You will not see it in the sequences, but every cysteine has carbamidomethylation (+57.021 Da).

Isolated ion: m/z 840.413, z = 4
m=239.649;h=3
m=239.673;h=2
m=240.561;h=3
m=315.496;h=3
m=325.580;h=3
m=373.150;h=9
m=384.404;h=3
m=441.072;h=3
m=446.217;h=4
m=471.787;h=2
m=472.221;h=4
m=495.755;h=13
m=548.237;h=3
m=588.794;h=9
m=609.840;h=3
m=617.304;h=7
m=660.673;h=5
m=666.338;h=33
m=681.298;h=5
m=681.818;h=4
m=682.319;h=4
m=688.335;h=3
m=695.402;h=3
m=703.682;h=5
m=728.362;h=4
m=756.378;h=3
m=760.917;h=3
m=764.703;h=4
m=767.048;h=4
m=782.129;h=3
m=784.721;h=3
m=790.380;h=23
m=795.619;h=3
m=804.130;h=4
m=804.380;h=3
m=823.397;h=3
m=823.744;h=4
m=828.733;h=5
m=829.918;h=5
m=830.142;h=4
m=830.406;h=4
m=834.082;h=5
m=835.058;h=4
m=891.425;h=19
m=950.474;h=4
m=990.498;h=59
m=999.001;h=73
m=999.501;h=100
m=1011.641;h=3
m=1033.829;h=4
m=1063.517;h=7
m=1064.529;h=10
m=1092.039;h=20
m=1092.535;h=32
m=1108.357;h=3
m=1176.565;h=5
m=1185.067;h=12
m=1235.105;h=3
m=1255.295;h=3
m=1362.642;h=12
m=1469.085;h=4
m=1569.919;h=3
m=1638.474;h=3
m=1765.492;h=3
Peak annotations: none made
Proposed peptides: unidentified
Neutral mass: 3357.623 Da

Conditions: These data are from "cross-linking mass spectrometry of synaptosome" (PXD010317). The biological material was derived from Mus musculus. Conditions of this sample: run type: fraction series; strain: C57BL/6; material: hippocampus; extract: synaptosome fraction; treatment: DSSO cross-linking; fraction: SCX fraction 18. The protease here was trypsin. Instrument and fragmentation method: LTQ Orbitrap Elite, CID.